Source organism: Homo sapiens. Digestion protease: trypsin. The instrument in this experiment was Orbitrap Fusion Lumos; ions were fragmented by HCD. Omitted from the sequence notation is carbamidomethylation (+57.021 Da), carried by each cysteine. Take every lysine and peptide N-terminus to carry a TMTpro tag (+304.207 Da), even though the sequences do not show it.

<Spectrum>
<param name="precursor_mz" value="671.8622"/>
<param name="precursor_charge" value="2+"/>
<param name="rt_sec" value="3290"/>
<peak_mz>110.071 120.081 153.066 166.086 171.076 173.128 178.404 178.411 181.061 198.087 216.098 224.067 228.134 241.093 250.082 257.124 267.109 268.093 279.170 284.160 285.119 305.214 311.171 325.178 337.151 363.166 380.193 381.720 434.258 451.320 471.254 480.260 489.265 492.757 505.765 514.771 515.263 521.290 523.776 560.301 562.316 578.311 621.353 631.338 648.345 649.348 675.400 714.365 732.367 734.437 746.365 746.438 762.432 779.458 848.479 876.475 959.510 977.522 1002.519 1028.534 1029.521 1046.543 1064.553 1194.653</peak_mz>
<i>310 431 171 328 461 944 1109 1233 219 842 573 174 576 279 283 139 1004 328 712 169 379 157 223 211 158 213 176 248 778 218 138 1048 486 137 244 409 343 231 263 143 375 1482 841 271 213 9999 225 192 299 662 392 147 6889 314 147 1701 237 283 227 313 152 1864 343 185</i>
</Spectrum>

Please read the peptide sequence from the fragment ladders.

The uncharged mass of the precursor at m/z 671.8622 (2+) is 1341.710 Da.

In the b series, reading runs from the N-terminus and begins at a proton (1.007):
b1 434.258: +433.251 = E with the terminal +304.21
b2 521.290: +87.032 = S
b3 578.311: +57.021 = G
b4 649.348: +71.037 = A
b5 762.432: +113.084 = L/I
b6 876.475: +114.043 = N
b7 977.522: +101.047 = T
b8 1064.553: +87.031 = S
Remainder from the last b ion to MH+ minus water: 260.15 = a gap (could be F + L/I, in either order)

What the steps support is ESGALNTS[260.15 Da]; they leave the rest open. L = Leu or Ile.

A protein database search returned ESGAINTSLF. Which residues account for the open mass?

- LF: calculated 260.152, observed 260.15
The peptide's calculated mass is 1341.710 Da.

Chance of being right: 99%
Fragment assignments: 166.086 = y1; 279.170 = y2; 434.258 = b1; 521.290 = b2; 578.311 = b3; 649.348 = b4; 762.432 = b5; 876.475 = b6; 977.522 = b7; 1064.553 = b8; 560.301 = b3-18; 631.338 = b4-18; 959.510 = b7-18; 1046.543 = b8-18; 621.353 = a4; 734.437 = a5; 848.479 = a6; 198.087 = int(NT-18); 216.098 = int(NT); 228.134 = int(IN); 120.081 = imm F; 305.214 = intact tag